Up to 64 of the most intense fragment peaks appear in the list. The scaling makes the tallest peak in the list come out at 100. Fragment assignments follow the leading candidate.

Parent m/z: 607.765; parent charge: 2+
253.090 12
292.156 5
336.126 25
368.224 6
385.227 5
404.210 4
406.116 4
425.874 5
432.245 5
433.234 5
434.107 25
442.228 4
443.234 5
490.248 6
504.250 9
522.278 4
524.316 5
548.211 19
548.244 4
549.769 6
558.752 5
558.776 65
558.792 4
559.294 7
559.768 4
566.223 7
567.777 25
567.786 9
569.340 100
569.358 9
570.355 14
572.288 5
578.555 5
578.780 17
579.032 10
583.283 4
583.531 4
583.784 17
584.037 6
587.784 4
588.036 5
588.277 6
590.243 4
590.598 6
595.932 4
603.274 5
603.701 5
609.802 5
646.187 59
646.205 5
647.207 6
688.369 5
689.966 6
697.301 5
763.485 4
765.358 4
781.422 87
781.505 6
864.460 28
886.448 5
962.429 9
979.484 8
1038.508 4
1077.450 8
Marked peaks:
253.09 → b2
336.13 → b3-H3PO4
368.22 → y3-NH3
406.12 → a3
434.11 → b3
490.25 → y9-H3PO4(2+)
548.21 → b5-H3PO4
558.78 → precursor-H3PO4(2+)
569.34 → y5
646.19 → b5
781.42 → y7
864.46 → y8-H3PO4
962.43 → y8
979.48 → y9-H3PO4
1077.45 → y9
First choice: HDT(ph)PDPSPLR (prob. 90%)
Modified residues: phosphorylation on T3
Formula: C48H76N15O20P
Theoretical neutral mass: 1213.5129 Da
Explained intensity: 60%
Bond coverage: 4 of 9
Source protein: BUD13 homolog (BUD13, Q9BRD0)
Species: Homo sapiens
Residues the ladder does not order: P4-D5, P6-R10

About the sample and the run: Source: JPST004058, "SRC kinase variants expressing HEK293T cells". Sample organism: Homo sapiens. Conditions of this sample: strain: HEK293T; material: cell lysate; extract: TiO2 phosphopeptide enrichment. The peptides result from digestion with trypsin.